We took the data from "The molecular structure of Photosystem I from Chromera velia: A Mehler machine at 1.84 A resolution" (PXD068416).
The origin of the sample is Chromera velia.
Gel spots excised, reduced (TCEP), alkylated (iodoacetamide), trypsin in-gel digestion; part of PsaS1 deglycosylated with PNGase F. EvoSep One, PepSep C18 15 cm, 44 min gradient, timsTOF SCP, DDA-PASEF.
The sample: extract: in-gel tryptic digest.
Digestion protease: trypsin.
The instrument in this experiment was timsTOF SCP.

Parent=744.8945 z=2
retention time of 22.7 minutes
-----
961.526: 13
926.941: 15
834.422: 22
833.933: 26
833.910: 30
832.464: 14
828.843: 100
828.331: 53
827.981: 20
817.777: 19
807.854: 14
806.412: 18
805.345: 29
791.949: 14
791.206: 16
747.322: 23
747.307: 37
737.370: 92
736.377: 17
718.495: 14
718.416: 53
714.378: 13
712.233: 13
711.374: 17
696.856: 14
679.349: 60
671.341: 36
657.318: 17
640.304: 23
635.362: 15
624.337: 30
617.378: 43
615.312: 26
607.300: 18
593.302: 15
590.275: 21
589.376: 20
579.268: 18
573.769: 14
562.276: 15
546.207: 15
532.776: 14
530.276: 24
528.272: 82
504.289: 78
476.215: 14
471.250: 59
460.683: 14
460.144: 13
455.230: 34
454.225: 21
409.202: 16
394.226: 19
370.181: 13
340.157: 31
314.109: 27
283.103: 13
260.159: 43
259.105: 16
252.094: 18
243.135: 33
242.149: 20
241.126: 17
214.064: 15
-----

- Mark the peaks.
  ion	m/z
y2 +QL	260.159
y4 +PN	471.250
y5 +G	528.272
y6 +E	657.318
b4	504.289
b5 +L	617.378
b6 +T	718.416
b7 +N	832.464
b11 2+	615.312
b12 2+ +Q	679.349
y2-H2O	242.149
y2-NH3	243.135
y4-NH3	454.225
y6-NH3	640.304
b2-NH3	241.126
a5	589.376
p-NH3 2+	736.377
internal-PNQ	340.157

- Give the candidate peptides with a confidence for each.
  TRFVLTNEGPNQL
Match probability: 99%

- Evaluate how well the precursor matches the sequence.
  Error in ppm: +0.8 (calculated m/z 744.8939).

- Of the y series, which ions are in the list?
  y2, y4, y5 and y6.

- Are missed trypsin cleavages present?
  The number of missed sites is 1: after R2.